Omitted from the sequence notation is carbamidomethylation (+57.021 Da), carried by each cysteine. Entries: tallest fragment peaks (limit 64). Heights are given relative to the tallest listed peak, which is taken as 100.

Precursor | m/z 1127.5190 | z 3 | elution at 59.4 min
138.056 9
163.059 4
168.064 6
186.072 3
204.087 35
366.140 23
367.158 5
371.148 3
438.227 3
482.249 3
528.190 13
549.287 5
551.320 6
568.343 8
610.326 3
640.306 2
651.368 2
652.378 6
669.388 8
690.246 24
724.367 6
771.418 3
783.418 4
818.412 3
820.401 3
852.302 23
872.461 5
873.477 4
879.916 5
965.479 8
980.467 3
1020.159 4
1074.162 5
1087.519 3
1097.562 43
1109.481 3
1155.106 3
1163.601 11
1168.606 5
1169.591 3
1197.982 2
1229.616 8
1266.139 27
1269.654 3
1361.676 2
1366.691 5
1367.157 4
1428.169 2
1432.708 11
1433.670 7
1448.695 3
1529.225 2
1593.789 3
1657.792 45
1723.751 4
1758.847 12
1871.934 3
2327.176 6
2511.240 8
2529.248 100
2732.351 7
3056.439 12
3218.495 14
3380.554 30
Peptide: VAVAN(HexNAc2Hex4)ITPGSM(ox)TAPYLNTQSFK, probability 90%
Mods: an N-glycan of composition HexNAc2Hex4 on N5 and oxidation on M11; Calculated mass: 3379.5375 Da; Precursor error: -0.7 ppm; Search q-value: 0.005; Measured neutral mass: 3379.535 Da
Annotation: 610.326 [y5] | 724.367 [y6] | 1097.562 [y9] | 549.287 [y9 2+] | 1168.606 [y10] | 1269.654 [y11] | 1657.792 [y15] | 1758.847 [y16] | 879.916 [y16 2+] | 1871.934 [y17] | 568.343 [b6] | 669.388 [b7] | 1229.616 [b13] | 1593.789 [y15-CH4SO] | 820.401 [y15-H2O 2+] | 438.227 [b5-NH3] | 551.320 [b6-NH3] | 652.378 [b7-NH3] | 138.056 [ox HexNAc fragment] | 168.064 [ox HexNAc-2H2O] | 204.087 [ox HexNAc] | 366.140 [ox HexHexNAc] | 528.190 [ox Hex2HexNAc] | 965.479 [Y3 3+] | 1163.601 [Y0 2+] | 1366.691 [Y2 2+] | 2529.248 [Y1] | 2732.351 [Y2] | 3056.439 [Y4] | 3218.495 [Y5] | 3380.554 [precursor]

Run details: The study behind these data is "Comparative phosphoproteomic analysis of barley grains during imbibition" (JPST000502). enzyme=trypsin. Spectra from TripleTOF 5600.